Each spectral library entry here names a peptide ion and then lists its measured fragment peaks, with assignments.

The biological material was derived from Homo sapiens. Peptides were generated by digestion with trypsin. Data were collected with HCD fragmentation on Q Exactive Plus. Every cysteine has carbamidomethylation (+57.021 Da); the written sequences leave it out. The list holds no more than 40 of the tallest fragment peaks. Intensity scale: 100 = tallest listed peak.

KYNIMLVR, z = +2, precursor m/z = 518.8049
    120.081		32
    129.103		100
    130.087		13
    131.118		11
    136.076		49 (immonium Y)
    143.118		15
    147.113		18
    155.082		10
    157.098		9
    158.093		16 (y1-NH3)
    159.113		15
    171.113		18
    175.119		84 (y1)
    183.113		10
    200.140		25
    221.129		17
    228.135		12
    242.115		11
    242.151		10
    245.130		12
    247.145		11
    255.145		13
    257.162		9 (y2-NH3)
    274.188		8 (y2)
    279.097		10
    299.062		10
    453.231		9
    487.301		14
    501.286		13 (b4-H2O)
    631.398		10 (y5)
    650.327		10
    657.409		9
    661.292		8
    664.387		8
    725.459		10
    745.441		36 (y6)
    765.353		11
    793.422		18
    809.360		11
    908.504		33 (y7)
Est. probability: 99%